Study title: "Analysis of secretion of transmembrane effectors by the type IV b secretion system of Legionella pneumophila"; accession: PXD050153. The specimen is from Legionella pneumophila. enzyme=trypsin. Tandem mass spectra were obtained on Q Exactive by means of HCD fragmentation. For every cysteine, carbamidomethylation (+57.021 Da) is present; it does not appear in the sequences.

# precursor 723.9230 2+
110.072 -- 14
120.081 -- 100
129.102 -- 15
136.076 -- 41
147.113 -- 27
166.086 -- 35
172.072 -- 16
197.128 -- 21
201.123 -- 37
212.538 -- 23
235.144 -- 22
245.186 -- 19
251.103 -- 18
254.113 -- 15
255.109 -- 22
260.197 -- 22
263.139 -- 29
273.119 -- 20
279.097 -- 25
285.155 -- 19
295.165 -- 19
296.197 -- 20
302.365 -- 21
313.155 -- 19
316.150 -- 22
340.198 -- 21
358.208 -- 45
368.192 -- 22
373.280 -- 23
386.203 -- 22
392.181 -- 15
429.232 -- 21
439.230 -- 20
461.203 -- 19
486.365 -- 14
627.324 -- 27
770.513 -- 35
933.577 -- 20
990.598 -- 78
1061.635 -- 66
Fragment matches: y1-H2O 129.102, imm(Y) 136.076, y1 147.113, b4-H2O 255.109, y2 260.197, b4 273.119, int(GNL) 285.155, a5 358.208, b5-H2O 368.192, y3 373.280, b5 386.203, b6-H2O 439.230, y4 486.365, y7 770.513, y8 933.577, y9 990.598, y10 1061.635
Ranked matches:
1) AGSGLAGYGNLIIIK	secure
Mods: none | Elemental formula: C66H111N17O19 | Mass error: +5.0 ppm | Explained intensity: 47% | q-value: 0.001 | Observed mass: 1445.831 Da | Cleavage: one end was not made by the enzyme | Stretches of unproven order: A1-G4, G9-L11